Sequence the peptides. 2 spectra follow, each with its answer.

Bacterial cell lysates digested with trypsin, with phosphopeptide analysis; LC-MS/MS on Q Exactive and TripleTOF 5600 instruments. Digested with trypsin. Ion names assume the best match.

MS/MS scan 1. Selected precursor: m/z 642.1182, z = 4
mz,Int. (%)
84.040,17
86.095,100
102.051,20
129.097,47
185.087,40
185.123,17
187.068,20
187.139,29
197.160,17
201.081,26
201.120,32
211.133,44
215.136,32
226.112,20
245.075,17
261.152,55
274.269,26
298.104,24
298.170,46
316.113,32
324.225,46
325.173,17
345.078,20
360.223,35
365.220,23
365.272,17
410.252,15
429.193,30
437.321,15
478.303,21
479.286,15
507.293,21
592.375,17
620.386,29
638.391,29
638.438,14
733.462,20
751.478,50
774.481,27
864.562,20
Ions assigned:
| m/z | ion |
|---|---|
| 261.152 | y2 |
| 360.223 | y3 |
| 774.481 | y7 |
| 187.068 | b2 |
| 638.391 | b6 |
| 751.478 | b7 |
| 864.562 | b8 |
| 507.293 | b5-H2O |
| 620.386 | b6-H2O |
| 733.462 | b7-H2O |
| 86.095 | imm(L/I) |
Shortlist:
#1 EGKPLLIIAEDIEGEALTTLVVNK, 0.90
PTMs: none; Elemental formula: C115H197N27O38; Theoretical neutral mass: 2564.4313 Da; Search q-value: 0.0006; Protein match: Chaperonin GroEL (groEL, P42383); Protein's organism: Helicobacter pylori; Neutral mass: 2564.444 Da

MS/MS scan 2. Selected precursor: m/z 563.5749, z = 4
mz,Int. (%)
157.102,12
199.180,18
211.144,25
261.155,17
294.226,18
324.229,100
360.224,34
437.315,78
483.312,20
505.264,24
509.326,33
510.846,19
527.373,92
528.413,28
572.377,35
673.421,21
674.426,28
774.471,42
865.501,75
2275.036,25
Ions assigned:
| m/z | ion |
|---|---|
| 261.155 | y2 |
| 360.224 | y3 |
| 572.377 | y5 |
| 673.421 | y6 |
| 774.471 | y7 |
| 211.144 | b2 |
| 324.229 | b3 |
| 437.315 | b4 |
| 865.501 | b8 |
Shortlist:
#1 PLLIIAEDIEGEALTTLVVNK, 0.90
PTMs: none; Elemental formula: C102H175N23O33; Theoretical neutral mass: 2250.2723 Da; Neutral mass: 2250.270 Da